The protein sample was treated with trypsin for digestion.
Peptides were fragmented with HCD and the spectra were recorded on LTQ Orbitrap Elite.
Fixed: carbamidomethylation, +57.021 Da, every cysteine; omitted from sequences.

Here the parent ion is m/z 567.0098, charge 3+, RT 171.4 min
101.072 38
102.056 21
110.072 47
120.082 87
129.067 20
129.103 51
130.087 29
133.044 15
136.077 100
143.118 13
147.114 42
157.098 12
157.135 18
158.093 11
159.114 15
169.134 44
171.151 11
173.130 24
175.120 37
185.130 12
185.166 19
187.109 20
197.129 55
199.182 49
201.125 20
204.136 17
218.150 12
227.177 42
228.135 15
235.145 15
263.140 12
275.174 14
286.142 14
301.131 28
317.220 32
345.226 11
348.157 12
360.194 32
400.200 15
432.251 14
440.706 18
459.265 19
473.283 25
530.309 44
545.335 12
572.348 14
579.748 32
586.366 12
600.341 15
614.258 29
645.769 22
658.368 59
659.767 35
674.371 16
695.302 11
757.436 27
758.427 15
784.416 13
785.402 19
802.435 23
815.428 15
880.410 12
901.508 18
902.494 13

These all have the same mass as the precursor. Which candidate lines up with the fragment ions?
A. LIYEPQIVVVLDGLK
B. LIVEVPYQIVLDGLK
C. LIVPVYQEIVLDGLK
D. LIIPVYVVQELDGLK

It is D, LIIPVYVVQELDGLK.

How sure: secure, 99%
Peak assignments: 101.072 (imm Q) | 102.056 (imm E) | 129.103 (y1-H2O) | 130.087 (y1-NH3) | 136.077 (imm Y) | 147.114 (y1) | 159.114 (y3^2) | 199.182 (a2) | 227.177 (b2) | 286.142 (int(LDG)) | 317.220 (y3) | 360.194 (int(PVY)) | 432.251 (y4) | 459.265 (int(PVYV)) | 473.283 (int(IPVY)) | 545.335 (y5) | 674.371 (y6) | 785.402 (y7-NH3) | 802.435 (y7) | 901.508 (y8)